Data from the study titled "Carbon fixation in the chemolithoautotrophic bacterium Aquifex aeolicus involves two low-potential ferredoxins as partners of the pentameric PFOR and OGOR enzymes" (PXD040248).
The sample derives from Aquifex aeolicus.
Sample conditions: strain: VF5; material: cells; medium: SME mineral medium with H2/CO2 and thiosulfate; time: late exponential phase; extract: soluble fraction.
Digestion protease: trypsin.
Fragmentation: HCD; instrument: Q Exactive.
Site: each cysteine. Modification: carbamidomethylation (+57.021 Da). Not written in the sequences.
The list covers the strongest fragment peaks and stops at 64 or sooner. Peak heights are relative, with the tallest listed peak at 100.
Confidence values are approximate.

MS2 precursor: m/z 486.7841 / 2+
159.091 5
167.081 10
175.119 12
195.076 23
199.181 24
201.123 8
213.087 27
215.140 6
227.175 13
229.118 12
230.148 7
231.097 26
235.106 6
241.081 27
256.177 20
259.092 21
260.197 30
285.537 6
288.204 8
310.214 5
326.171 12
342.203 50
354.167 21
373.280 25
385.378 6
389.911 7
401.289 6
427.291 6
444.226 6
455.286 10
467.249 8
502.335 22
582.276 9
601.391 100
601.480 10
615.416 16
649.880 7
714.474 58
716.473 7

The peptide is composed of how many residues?
It has 8 residues.

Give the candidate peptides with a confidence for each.
EELLDLLK (high)

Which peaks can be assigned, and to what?
y2 260.197
y3 373.280
y5 601.391
y6 714.474
b2 259.092
b2-H2O 241.081
b3-H2O 354.167
b4-H2O 467.249
b5-H2O 582.276
a2 231.097
internal LL-CO 199.181
internal LD-CO 201.123
internal LL 227.175
internal LD 229.118
internal LLD 342.203
internal LLDL 455.286

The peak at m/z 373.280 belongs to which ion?
m/z 373.280 corresponds to y3, i.e. the last 3 residues (LLK), charge 1+.

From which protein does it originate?
Uncharacterized protein aq_983 (aq_983, O67109), residues 95 to 102.